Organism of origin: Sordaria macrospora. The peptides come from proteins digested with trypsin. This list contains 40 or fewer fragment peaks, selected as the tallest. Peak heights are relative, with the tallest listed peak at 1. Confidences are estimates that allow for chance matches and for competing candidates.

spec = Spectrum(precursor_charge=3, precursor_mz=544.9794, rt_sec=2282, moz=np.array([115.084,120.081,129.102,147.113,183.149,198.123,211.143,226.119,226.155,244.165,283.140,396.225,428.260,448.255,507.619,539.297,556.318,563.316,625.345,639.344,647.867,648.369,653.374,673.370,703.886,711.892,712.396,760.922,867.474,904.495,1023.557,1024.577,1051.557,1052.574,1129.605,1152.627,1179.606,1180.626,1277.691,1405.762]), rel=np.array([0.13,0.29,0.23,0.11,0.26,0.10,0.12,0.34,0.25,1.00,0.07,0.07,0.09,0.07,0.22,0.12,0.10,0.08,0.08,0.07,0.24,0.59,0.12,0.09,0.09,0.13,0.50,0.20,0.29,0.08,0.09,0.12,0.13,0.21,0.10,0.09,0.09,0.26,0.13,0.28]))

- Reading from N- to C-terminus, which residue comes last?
  Residue: lysine (K).

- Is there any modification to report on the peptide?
  No modification to report.

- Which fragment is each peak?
  y1 +K 147.113
y2 +P 244.165
y4 +GF 448.255
y6 +PQ 673.370
y8 +PP 867.474
y12^2 647.867
y13^2 +Q 711.892
b2 +LP 211.143
b4 +QG 396.225
y1-18 129.102
y2-18 226.155
y12-17 1277.691
y13-17 1405.762
a2 183.149
p-17^3 539.297
int PQ-28 198.123
int PQ 226.119
int PQG 283.140
int GITR 428.260
int PQGITR 653.374
immonium F 120.081

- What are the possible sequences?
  {"LPQGITRPPPQGFPK": "confident, 99%"}